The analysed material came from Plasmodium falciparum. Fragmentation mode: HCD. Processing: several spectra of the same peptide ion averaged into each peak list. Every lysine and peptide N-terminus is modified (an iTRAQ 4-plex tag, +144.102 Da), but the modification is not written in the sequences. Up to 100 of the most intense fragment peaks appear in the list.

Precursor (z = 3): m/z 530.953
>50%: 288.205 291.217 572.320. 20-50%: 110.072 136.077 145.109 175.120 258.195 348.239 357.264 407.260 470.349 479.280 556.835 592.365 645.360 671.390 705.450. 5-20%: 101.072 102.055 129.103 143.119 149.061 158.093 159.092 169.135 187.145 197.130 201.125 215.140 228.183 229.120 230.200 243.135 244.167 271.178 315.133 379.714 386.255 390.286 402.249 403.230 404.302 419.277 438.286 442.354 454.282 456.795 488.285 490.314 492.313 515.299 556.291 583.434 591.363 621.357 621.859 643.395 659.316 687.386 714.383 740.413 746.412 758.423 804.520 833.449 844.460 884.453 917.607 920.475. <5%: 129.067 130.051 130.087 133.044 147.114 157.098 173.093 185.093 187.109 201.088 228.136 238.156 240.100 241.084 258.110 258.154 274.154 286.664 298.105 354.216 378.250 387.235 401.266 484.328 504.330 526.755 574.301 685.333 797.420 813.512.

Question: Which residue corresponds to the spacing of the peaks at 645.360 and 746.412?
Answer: The two peaks differ by 101.052; this matches threonine (T), residue mass 101.048.

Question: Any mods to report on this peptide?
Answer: No, there is none to report.

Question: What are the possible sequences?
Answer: LQEGVSSTIEDLR
Confidence: 0.99

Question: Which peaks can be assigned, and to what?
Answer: 175.120 y1; 288.205 y2; 403.230 y3; 645.360 y5; 746.412 y6; 833.449 y7; 920.475 y8; 258.195 b1; 386.255 b2; 515.299 b3; 572.320 b4; 671.390 b5; 758.423 b6; 158.093 y1-NH3; 271.178 y2-NH3; 740.413 b6-H2O; 230.200 a1; 643.395 a5; 315.133 internal QEG; 101.072 Q immonium; 102.055 E immonium; 145.109 tag ion

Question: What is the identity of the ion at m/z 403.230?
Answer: m/z 403.230 corresponds to y3, i.e. the last 3 residues (DLR), charge 1+.

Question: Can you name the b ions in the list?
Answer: b1, b2, b3, b4, b5 and b6.

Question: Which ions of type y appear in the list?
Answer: y1, y2, y3, y5, y6, y7 and y8.